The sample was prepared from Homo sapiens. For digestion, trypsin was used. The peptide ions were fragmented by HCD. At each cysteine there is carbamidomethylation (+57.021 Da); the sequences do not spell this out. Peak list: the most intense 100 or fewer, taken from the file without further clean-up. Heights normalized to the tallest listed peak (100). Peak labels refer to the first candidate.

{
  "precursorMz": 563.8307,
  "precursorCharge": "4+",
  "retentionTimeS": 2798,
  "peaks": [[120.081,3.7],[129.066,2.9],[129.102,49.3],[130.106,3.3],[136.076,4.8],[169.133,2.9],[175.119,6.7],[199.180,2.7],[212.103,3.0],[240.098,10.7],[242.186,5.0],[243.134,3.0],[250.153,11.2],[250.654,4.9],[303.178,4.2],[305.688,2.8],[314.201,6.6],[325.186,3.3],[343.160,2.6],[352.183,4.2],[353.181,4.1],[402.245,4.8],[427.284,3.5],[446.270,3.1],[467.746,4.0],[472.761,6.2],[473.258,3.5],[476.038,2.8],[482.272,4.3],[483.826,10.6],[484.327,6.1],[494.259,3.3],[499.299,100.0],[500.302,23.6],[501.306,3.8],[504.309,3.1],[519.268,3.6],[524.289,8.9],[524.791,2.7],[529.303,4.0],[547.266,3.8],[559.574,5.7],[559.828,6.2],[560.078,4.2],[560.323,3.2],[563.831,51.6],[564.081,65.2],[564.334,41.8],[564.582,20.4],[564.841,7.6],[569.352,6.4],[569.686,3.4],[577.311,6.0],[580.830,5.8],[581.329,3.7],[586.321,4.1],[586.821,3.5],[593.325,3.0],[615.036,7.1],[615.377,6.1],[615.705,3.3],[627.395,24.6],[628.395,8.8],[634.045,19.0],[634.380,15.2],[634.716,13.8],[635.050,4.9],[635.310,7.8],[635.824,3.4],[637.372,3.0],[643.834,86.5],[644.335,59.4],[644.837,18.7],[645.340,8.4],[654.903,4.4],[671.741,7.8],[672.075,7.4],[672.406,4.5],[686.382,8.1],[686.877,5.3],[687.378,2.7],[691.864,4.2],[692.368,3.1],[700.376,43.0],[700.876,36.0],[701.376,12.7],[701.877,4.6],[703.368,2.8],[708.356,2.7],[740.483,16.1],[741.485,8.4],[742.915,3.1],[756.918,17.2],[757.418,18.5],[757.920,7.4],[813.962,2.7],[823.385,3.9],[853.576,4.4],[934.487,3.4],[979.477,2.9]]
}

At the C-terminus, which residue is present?
That is arginine (R).

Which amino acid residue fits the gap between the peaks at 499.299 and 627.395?
Difference 128.096, in line with lysine (K) (residue mass 128.095).

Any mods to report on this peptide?
Yes. Reportable: cyclisation to pyroglutamate on the N-terminus.

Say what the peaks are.
- 175.119: y1
- 303.178: y2
- 402.245: y3
- 499.299: y4
- 250.153: y4(2+)
- 627.395: y5
- 314.201: y5(2+)
- 740.483: y6
- 427.284: y7(2+)
- 483.826: y8(2+)
- 654.903: y11(2+)
- 569.352: y14(3+)
- 615.036: y15(3+)
- 634.045: y16(3+)
- 671.741: y17(3+)
- 240.098: b2
- 353.181: b3
- 547.266: b5
- 703.368: b6
- 352.183: b6(2+)
- 472.761: b8(2+)
- 529.303: b9(2+)
- 586.321: b10(2+)
- 643.834: b11(2+)
- 700.376: b12(2+)
- 756.918: b13(2+)
- 482.272: y4-17
- 305.688: y5-17(2+)
- 577.311: b10-18(2+)
- 691.864: b12-17(2+)
- 212.103: a2
- 325.186: a3
- 519.268: a5
- 559.574: prec-17(4+)
- 563.831: prec(4+)
- 242.186: int(IK)
- 343.160: int(LND)
- 250.654: y4(2+)+i
- 484.327: y8(2+)+i
- 500.302: y4+i
- 501.306: y4+2i
- 559.828: prec-17(4+)+i
- 560.078: prec-17(4+)+2i
- 564.081: prec(4+)+i
- 564.334: prec(4+)+2i
- 564.582: prec(4+)+3i
- 569.686: y14(3+)+i
- 586.821: b10(2+)+i
- 615.377: y15(3+)+i
- 615.705: y15(3+)+2i
- 628.395: y5+i
- 634.380: y16(3+)+i
- 634.716: y16(3+)+2i
- 635.050: y16(3+)+3i
- 644.335: b11(2+)+i
- 644.837: b11(2+)+2i
- 645.340: b11(2+)+3i
- 672.075: y17(3+)+i
- 672.406: y17(3+)+2i
- 692.368: b12-17(2+)+i
- 700.876: b12(2+)+i
- 701.376: b12(2+)+2i
- 701.877: b12(2+)+3i
- 741.485: y6+i
- 757.418: b13(2+)+i
- 757.920: b13(2+)+2i

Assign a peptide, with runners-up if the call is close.
#1 (pyro)-QQLGHRLQLNDLLIKPVQR [high]

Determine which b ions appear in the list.
b2, b3, b5, b6, b8, b9, b10, b11, b12 and b13.